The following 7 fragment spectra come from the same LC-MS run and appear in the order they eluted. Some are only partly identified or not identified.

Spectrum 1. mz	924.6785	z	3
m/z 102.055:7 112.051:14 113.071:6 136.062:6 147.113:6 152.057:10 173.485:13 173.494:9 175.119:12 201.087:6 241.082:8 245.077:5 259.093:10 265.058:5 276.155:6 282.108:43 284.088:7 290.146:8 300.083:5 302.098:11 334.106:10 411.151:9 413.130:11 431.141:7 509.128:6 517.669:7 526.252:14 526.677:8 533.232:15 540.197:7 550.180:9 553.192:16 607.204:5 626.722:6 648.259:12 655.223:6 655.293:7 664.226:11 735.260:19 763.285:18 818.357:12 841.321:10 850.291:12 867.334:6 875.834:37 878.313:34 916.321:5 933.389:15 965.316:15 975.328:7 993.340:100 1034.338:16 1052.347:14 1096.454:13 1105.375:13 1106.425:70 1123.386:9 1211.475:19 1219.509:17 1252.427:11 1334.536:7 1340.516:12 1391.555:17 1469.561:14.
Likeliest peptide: (+57.02)-M(+15.99)ESEGGADDSAEEGDLLDDDDNEDR
Assignment confidence: tentative, 50%
Close rivals: M(+15.99)E(+57.02)SEGGADDSAEEGDLLDDDDNEDR (speculative, 20%); anything else (speculative, 30%)
Interpreted peaks (top candidate): 102.06 is imm E; 175.12 is y1; 201.09 is int(AE); 241.08 is int(EE-H2O); 245.08 is int(ED); 259.09 is int(EE); 290.15 is y2; 302.10 is int(ADD); 334.11 is b2; 431.14 is int(EEGD); 533.23 is y4; 550.18 is b4; 607.20 is b5; 648.26 is y5; 664.23 is b6; 735.26 is b7; 763.29 is y6; 850.29 is b8; 878.31 is y7; 965.32 is b9; 975.33 is y8-H2O; 993.34 is y8; 1034.34 is b10-H2O; 1052.35 is b10; 1105.38 is b11-H2O; 1106.43 is y9; 1123.39 is b11; 1219.51 is y10; 1252.43 is b12; 1334.54 is y11; 1391.56 is y12

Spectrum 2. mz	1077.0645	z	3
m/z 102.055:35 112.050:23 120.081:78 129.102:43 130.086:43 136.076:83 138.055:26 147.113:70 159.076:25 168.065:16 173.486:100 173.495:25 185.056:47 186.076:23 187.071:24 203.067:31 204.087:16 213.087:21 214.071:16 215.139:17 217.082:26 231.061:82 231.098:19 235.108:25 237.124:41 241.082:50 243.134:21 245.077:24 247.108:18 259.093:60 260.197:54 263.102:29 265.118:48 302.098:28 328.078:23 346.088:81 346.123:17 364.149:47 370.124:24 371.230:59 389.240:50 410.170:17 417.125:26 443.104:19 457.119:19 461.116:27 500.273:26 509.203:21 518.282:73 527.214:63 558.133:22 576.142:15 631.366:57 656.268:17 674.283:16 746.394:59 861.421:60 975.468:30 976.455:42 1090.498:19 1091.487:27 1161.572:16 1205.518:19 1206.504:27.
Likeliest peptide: YTFDFSEEEDDDADDDDDDNN(+0.98)DLEELK
Assignment confidence: good, 95%
Calculated monoisotopic mass: 3228.1698 Da; Mass error: +0.6 ppm; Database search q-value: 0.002
Interpreted peaks: 102.06 is imm E; 120.08 is imm F; 129.10 is y1-H2O; 130.09 is y1-NH3; 136.08 is imm Y; 147.11 is y1; 159.08 is int(DA-CO); 187.07 is int(DA); 203.07 is int(DD-CO); 215.14 is int(LE-CO); 217.08 is int(SE); 231.06 is int(DD); 231.10 is int(EE-CO); 235.11 is int(FS); 237.12 is a2; 241.08 is int(EE-H2O); 243.13 is int(LE); 245.08 is int(ED); 247.11 is b2-H2O; 259.09 is int(EE); 260.20 is y2; 263.10 is int(FD); 265.12 is b2; 302.10 is int(DDA); 346.09 is int(DDD); 346.12 is int(SEE); 364.15 is int(TFD); 371.23 is y3-H2O; 389.24 is y3; 410.17 is int(FDF); 417.13 is int(DDDA); 461.12 is int(DDDD); 500.27 is y4-H2O; 509.20 is b4-H2O; 518.28 is y4; 527.21 is b4; 631.37 is y5; 656.27 is b5-H2O; 674.28 is b5; 746.39 is y6; 861.42 is y7; 975.47 is y8; 1090.50 is y9; 1205.52 is y10

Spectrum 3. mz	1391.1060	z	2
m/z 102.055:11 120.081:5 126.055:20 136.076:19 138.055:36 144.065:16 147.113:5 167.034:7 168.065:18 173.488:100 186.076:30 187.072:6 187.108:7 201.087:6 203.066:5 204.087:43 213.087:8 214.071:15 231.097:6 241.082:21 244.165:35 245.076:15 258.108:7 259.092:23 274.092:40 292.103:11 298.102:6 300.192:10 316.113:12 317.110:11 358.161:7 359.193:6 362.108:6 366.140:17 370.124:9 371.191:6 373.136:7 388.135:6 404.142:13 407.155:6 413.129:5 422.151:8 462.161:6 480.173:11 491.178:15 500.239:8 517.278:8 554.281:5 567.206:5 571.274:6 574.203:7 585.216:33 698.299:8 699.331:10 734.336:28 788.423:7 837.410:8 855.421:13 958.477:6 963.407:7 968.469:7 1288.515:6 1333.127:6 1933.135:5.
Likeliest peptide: AALDEAQGVGLDSTGYYDQEIYGGSDS
Assignment confidence: good, 90%
Calculated monoisotopic mass: 2780.1937 Da; Mass error: +1.3 ppm; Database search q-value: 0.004
Interpreted peaks: 102.06 is imm E; 136.08 is imm Y; 203.07 is y2-H2O; 371.19 is b4; 404.14 is y5-H2O; 422.15 is y5; 500.24 is b5; 567.21 is y6-H2O; 571.27 is b6; 585.22 is y6; 698.30 is y7; 699.33 is b7; 837.41 is b9-H2O; 855.42 is b9

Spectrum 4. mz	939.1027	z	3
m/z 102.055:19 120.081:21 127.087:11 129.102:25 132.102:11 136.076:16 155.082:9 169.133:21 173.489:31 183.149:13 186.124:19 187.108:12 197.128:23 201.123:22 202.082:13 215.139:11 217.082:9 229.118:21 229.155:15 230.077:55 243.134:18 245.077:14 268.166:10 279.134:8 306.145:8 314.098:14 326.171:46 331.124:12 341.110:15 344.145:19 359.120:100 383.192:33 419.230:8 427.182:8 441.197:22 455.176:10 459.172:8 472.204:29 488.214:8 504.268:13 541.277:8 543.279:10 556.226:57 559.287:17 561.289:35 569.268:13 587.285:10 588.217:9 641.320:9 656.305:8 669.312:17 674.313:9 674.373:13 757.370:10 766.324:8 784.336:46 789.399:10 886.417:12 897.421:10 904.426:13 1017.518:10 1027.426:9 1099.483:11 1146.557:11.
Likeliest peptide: (+57.02)-DGELPVEDDIDLSDVELDDLGKDEL
Assignment confidence: fair, 70%
Close rivals: anything else (speculative, 30%)
Interpreted peaks: 102.06 is imm E; 132.10 is y1; 202.08 is a2; 230.08 is b2; 243.13 is y2-H2O; 326.17 is int(PVE); 331.12 is a3; 341.11 is b3-H2O; 344.15 is int(VED); 359.12 is b3; 441.20 is int(PVED); 459.17 is int(VEDD); 472.20 is b4; 504.27 is y4; 543.28 is y5-H2O; 556.23 is int(PVEDD); 561.29 is y5; 669.31 is int(PVEDDI); 674.37 is y6; 789.40 is y7; 886.42 is y8-H2O; 904.43 is y8; 1017.52 is y9; 1027.43 is b9; 1146.56 is y10

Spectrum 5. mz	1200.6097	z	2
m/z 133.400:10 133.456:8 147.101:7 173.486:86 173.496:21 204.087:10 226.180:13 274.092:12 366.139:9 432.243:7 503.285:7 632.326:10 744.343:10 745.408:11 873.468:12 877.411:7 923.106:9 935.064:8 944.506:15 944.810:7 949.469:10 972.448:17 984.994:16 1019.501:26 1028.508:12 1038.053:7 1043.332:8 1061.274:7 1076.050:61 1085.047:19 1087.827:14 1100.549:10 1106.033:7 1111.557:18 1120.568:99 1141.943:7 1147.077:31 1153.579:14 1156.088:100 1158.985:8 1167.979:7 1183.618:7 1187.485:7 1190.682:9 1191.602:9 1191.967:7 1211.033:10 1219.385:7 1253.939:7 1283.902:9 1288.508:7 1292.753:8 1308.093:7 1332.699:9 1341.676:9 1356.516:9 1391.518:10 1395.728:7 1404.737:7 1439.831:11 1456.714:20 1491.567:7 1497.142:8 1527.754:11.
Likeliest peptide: SLEGDLEDLKDQIAQLEASLAAA
Assignment confidence: firm, 99%
Calculated monoisotopic mass: 2399.2068 Da; Mass error: -0.8 ppm; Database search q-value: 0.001
Interpreted peaks: 432.24 is y5; 503.29 is y6; 632.33 is y7; 744.34 is b7; 745.41 is y8; 873.47 is y9; 944.51 is y10; 949.47 is b17^2+; 972.45 is b9; 984.99 is b18^2+; 1019.50 is b19-H2O^2+; 1028.51 is b19^2+; 1076.05 is b20-H2O^2+; 1085.05 is b20^2+; 1100.55 is b10; 1111.56 is b21-H2O^2+; 1120.57 is b21^2+; 1147.08 is b22-H2O^2+; 1156.09 is b22^2+; 1191.60 is p-H2O^2+; 1456.71 is b13; 1527.75 is b14

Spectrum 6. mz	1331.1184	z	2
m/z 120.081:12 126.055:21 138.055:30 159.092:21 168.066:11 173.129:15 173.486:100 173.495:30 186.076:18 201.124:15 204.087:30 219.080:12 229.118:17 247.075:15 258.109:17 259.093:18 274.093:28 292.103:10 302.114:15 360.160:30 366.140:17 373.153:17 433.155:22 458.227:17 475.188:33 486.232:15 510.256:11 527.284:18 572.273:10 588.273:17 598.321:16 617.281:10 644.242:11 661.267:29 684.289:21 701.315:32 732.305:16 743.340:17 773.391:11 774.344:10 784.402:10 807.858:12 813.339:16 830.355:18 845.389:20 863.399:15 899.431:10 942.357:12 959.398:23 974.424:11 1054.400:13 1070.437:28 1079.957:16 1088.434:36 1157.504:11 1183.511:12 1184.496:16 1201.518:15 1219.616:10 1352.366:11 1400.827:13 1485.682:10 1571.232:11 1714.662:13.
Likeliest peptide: SLQENEEEEIGNLELAWDMLDLA
Assignment confidence: good, 90%
Calculated monoisotopic mass: 2660.2163 Da; Mass error: +2.2 ppm; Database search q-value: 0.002
Interpreted peaks: 159.09 is imm W; 173.13 is a2; 201.12 is b2; 360.16 is int(DML); 373.15 is int(AWD); 433.16 is int(WDM); 458.23 is b4; 475.19 is int(DMLD); 486.23 is int(LAWD); 572.27 is b5; 684.29 is b6-NH3; 701.32 is b6; 813.34 is b7-NH3; 830.36 is b7; 845.39 is y7-H2O; 863.40 is y7; 942.36 is b8-NH3; 959.40 is b8; 1070.44 is b9-H2O; 1088.43 is b9; 1183.51 is b10-H2O; 1184.50 is b10-NH3; 1201.52 is b10; 1485.68 is b13

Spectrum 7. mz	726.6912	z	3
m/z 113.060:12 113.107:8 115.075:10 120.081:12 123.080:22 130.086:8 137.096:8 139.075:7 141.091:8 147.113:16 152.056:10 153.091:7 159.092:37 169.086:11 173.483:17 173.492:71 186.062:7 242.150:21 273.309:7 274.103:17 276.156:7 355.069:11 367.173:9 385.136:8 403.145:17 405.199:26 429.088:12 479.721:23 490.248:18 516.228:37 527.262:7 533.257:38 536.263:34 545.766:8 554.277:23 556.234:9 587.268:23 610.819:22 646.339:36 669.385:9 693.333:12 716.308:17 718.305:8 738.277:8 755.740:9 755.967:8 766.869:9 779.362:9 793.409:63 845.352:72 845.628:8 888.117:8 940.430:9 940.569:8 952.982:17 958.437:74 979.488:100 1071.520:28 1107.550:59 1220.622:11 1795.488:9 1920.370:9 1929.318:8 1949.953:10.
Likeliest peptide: D(+57.02)TELAEELLQWFLQEEK
Assignment confidence: tentative, 40%
Close rivals: (+57.02)-DTELAEELLQWFLQEEK (speculative, 15%); anything else (tentative, 45%)
Interpreted peaks (top candidate): 120.08 is imm F; 130.09 is y1-NH3; 147.11 is y1; 159.09 is imm W; 242.15 is int(LQ); 274.10 is b2; 276.16 is y2; 385.14 is b3-H2O; 403.15 is b3; 405.20 is y3; 490.25 is y7^2+; 516.23 is b4; 533.26 is y4; 545.77 is y8-NH3^2+; 554.28 is y8^2+; 587.27 is b5; 610.82 is y9^2+; 646.34 is y5; 716.31 is b6; 793.41 is y6; 845.35 is b7; 940.43 is b8-H2O; 952.98 is y15^2+; 958.44 is b8; 979.49 is y7; 1071.52 is b9; 1107.55 is y8; 1220.62 is y9

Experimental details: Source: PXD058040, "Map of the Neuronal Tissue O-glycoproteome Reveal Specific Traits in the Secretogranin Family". Sampled organism(s): Homo sapiens. The study maps GalNAc-type O-glycosylation and glycosaminoglycan (GAG) attachment sites on neuronal proteins. These runs analyse GAG-glycopeptides from the secretome of wild-type SH-SY5Y neuroblastoma cells, used to identify GAG attachment sites, for example on Chromogranin A. Conditions of this sample: strain: SH-SY5Y; material: conditioned culture medium (secretome); genotype: wild type; medium: serum-free RPMI. Digestion of the proteins employed trypsin. Mass spectrometer: Orbitrap Fusion. Fragmentation method: HCD.